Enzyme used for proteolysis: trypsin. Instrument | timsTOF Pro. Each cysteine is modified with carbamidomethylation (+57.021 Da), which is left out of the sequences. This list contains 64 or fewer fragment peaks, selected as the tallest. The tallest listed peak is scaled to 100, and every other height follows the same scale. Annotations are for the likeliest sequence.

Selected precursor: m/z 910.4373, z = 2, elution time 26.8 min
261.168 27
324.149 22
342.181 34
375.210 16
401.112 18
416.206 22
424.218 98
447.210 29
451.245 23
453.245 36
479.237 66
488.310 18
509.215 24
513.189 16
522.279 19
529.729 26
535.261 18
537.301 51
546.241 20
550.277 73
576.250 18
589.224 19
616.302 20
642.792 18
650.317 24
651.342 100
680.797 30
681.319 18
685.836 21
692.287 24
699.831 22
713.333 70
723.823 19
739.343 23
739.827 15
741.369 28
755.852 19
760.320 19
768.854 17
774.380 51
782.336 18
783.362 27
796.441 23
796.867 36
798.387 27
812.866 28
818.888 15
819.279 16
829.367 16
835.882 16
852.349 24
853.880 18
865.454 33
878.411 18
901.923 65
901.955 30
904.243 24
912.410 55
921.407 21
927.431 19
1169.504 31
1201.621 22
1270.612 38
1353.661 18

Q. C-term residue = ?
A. Lysine, K.

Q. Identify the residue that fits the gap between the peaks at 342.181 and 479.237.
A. A difference of 137.056 is observed; it matches histidine (H), residue mass 137.059.

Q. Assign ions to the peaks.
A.
y3 +YNK	424.22
y4 +I	537.30
y5 +N	651.34
y7 +DV	865.45
y10 +YNQ	1270.61
y13++ +NHA	796.87
b3 +LNN	342.18
b4 +H	479.24
b5 +A	550.28
b6 +Y	713.33
a5	522.28
p-NH3++	901.92

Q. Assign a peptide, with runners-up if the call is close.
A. LNNHAYNQDVNIYNK
P(correct): 0.99